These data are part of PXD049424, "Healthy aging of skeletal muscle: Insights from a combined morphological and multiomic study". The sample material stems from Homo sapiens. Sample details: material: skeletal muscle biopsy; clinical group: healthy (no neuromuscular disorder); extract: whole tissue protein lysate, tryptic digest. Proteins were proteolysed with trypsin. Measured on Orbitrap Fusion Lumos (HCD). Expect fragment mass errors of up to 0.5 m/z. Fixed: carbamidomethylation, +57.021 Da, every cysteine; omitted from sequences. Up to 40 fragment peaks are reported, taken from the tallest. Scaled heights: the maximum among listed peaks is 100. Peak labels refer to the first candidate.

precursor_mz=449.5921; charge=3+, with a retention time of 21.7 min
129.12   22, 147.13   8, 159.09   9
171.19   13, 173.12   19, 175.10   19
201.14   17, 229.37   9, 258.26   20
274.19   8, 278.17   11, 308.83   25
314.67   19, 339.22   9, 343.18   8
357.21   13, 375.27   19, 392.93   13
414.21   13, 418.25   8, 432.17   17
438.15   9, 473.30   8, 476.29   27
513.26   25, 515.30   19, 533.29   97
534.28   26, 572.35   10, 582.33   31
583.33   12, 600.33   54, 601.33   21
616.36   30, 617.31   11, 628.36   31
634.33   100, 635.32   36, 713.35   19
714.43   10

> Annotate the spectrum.
175.10 is y1 | 274.19 is y2 | 339.22 is b3-H2O | 357.21 is b3 or b7^2+ | 375.27 is y3 | 414.21 is b4 | 476.29 is y4 | 513.26 is b5 | 515.30 is y5-H2O | 533.29 is y5 | 534.28 is y5 iso1 | 582.33 is b6-H2O | 583.33 is b6-H2O iso1 | 600.33 is b6 | 601.33 is b6 iso1 | 634.33 is y6 | 635.32 is y6 iso1 | 713.35 is b7 | 714.43 is b7 iso1

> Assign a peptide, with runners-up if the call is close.
KEVGVSITGTTVR (prob. 0.99)

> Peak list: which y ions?
y1, y2, y3, y4, y5 and y6.

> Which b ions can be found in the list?
b4, b5, b6 and b7.

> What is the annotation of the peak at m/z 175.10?
The m/z 175.10 peak is y1, meaning the last residue (R), charge 1+.

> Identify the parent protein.
Titin (TTN, Q8WZ42), residues 900 to 912.